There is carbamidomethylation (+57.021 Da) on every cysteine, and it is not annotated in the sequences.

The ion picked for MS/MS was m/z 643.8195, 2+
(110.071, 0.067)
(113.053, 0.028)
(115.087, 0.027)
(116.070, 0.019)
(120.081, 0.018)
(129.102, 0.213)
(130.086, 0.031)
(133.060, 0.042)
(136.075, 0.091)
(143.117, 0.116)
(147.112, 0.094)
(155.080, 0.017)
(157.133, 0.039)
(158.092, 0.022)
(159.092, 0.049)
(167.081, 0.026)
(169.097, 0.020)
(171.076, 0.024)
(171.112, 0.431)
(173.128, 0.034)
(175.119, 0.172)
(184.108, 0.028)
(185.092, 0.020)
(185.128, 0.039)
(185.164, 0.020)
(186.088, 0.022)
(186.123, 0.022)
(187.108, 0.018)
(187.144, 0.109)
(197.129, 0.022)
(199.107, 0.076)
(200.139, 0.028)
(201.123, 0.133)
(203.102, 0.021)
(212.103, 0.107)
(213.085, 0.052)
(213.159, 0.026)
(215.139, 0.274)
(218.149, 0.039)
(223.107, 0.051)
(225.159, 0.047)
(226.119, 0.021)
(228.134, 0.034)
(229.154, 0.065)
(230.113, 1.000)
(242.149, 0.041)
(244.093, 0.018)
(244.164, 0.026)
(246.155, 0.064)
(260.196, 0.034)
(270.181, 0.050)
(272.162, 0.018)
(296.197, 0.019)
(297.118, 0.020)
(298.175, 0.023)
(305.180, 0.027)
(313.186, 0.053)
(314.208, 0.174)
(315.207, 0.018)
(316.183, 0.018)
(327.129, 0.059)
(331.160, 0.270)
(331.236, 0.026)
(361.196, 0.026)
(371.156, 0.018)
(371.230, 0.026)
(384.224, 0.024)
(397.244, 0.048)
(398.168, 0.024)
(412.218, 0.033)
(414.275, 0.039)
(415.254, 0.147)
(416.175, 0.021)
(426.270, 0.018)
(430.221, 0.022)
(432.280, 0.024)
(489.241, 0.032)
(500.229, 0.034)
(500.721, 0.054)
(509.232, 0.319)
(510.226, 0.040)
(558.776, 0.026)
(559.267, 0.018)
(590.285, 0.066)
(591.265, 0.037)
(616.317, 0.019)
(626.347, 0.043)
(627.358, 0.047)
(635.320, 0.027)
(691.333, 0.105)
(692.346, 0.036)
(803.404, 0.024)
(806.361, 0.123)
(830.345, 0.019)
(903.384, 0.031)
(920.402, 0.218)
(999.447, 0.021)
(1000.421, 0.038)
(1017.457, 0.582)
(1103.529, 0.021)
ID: VAVPNDTTNEAR (0.99)
Modifications: none; Precursor error: -1.4 ppm; Cleavages seen: 9 of 11; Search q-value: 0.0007; Measured neutral mass: 1285.624 Da
Interpreted peaks: y9 (1017.457); b2 (171.112); y9 2+ (509.232); y8 (920.402); y1 (175.119); y7 (806.361); a2 (143.117); y6 (691.333); y5 (590.285); y2 (246.155); PND internal (327.129); y9-NH3 2+ (500.721); b3 (270.181); y9-NH3 (1000.421); y9-H2O 2+ (500.229); y4 (489.241); y8-NH3 (903.384); y1-NH3 (158.092); TNEA internal (416.175); y9-H2O (999.447)

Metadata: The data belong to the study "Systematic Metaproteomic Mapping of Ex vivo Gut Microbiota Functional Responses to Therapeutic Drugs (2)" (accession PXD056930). Proteins were digested with trypsin. Acquired on Orbitrap Exploris 480 with HCD.